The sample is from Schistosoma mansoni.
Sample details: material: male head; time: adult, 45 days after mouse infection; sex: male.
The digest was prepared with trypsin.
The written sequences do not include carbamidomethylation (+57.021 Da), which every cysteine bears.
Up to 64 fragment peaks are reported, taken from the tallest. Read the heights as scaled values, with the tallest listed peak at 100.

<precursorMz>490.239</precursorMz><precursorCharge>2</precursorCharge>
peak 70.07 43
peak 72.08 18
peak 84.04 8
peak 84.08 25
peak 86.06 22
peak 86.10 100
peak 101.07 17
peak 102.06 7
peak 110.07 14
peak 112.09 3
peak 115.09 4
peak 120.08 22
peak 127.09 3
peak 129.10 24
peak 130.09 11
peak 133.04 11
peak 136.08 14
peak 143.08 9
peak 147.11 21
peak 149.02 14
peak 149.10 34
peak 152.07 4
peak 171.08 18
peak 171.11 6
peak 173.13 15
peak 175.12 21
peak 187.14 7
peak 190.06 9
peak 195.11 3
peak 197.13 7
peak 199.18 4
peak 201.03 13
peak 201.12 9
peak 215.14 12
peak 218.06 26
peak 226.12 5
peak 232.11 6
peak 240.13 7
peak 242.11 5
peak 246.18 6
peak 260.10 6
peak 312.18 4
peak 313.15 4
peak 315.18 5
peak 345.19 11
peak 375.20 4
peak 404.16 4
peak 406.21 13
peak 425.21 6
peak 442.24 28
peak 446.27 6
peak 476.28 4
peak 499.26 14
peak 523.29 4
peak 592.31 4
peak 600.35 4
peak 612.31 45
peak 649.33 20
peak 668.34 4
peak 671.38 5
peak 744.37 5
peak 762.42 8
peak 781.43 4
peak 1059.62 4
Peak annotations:
- y1, 147.11
- y2, 246.18
- y3, 406.21
- y5, 592.31
- y6, 649.33
- y7, 762.42
- b2, 218.06
- y1-H2O, 129.10
- y1-NH3, 130.09
- a2, 190.06
- internal GSVC, 404.16
- V immonium, 72.08
- K-NH3 immonium, 84.08
- L/I immonium, 86.10
- C(cam) immonium, 133.04
Suggested sequence: GCLGSVCVK 99%
Modified residues: only the fixed ones; Formula: C39H70N12O13S2; Backbone bonds with an ion: 6 of 8; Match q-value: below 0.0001; Observed mass: 978.463 Da; Residues the ladder does not order: G1-C2, S5-V6